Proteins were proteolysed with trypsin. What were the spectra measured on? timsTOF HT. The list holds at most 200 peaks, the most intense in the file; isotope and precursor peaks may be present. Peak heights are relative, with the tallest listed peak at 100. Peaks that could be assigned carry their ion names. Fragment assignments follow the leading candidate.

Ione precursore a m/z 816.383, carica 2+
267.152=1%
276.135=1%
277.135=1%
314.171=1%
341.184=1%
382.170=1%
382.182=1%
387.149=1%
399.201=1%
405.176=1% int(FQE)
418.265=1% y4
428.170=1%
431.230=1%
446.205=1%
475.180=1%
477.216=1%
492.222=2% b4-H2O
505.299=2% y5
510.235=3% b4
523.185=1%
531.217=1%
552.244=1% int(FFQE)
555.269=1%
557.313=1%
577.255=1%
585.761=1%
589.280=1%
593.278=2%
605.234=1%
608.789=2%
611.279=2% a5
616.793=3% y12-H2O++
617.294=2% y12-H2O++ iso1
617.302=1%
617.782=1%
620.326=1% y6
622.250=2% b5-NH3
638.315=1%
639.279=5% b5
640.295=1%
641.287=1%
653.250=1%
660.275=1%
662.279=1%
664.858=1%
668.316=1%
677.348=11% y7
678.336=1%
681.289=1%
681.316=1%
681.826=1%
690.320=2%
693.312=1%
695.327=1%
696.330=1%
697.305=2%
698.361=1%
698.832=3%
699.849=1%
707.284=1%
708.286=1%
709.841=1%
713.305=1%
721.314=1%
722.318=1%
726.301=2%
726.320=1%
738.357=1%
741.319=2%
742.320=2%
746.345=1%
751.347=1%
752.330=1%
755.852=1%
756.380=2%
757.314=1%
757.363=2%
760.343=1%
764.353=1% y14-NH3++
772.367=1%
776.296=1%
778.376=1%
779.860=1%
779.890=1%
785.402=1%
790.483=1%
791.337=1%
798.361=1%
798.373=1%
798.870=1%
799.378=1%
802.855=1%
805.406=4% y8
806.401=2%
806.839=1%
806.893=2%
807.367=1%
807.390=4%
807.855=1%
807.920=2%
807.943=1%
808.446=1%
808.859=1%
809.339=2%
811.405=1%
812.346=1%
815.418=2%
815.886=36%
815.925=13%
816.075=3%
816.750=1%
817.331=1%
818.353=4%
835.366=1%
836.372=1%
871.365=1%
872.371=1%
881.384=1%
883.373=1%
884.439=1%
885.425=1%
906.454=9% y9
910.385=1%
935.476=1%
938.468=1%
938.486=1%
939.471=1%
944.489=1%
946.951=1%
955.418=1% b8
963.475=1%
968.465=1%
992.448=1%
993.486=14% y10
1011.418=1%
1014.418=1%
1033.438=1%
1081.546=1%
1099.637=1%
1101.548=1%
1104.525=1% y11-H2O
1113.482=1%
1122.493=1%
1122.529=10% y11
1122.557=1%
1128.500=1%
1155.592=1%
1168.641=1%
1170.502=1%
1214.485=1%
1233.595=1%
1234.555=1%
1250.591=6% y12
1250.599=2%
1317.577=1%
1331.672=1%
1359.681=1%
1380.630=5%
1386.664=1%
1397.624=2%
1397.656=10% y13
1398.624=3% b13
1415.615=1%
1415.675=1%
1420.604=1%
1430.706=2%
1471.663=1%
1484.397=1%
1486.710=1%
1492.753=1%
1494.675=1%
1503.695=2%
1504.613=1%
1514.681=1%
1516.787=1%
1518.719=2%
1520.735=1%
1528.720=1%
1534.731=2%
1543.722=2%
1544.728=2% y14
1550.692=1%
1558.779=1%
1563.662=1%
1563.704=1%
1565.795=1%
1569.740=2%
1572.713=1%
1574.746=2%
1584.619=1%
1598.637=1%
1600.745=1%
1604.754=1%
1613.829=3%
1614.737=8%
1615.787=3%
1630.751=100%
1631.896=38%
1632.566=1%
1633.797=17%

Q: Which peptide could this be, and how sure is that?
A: SFFQESTQGDSAISK
Confidence: secure
Other contenders: none found

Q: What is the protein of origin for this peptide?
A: 3-phosphoshikimate 1-carboxyvinyltransferase (D1631_18045, A0A3M7TN36), residues 236 to 250 (shared; other genes: 1).

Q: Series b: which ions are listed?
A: b4, b5, b8 and b13.

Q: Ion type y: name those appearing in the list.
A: y4, y5, y6, y7, y8, y9, y10, y11, y12, y13 and y14.

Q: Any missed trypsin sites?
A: No, none.